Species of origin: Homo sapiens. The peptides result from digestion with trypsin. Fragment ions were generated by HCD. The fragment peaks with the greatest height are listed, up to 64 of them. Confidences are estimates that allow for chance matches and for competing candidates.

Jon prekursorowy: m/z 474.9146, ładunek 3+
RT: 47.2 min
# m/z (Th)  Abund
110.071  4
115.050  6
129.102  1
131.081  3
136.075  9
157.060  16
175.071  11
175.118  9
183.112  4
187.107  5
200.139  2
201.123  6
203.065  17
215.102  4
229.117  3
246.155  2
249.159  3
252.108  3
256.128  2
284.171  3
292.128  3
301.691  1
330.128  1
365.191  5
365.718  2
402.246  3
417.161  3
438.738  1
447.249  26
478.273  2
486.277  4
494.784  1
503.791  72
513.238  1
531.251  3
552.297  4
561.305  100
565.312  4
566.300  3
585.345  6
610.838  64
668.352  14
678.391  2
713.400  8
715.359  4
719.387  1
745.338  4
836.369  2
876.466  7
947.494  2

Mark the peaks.
y1 +R = 175.118 | y2 +A = 246.155 | y5^2 +VRT = 301.691 | y6^2 +Q = 365.718 | y7^2 +Y = 447.249 | y8^2 +L = 503.791 | y9^2 +D = 561.305 | y10^2 +V = 610.838 | y11^2 +D = 668.352 | b2 +SD = 203.065 | b4 +VD = 417.161 | y4-NH3 = 486.277 | y5-NH3 = 585.345 | y6-NH3 = 713.400 | y7-NH3 = 876.466 | y7-NH3^2 = 438.738 | y8-H2O^2 = 494.784 | y9-H2O^2 = 552.297 | a2 = 175.071 | DV-CO internal = 187.107 | DL-CO internal = 201.123 | DV internal = 215.102 | DL internal = 229.117 | YQ internal = 292.128 | DVD internal = 330.128 | imm(Y) = 136.075

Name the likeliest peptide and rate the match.
1) SDVDLYQVRTAR: almost certain

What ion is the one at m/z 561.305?
m/z 561.305: y9^2, the last 9 residues (DLYQVRTAR), charge 2+.

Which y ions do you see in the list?
y1, y2, y5, y6, y7, y8, y9, y10 and y11.

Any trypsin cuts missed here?
1 found, after R9.

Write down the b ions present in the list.
b2 and b4.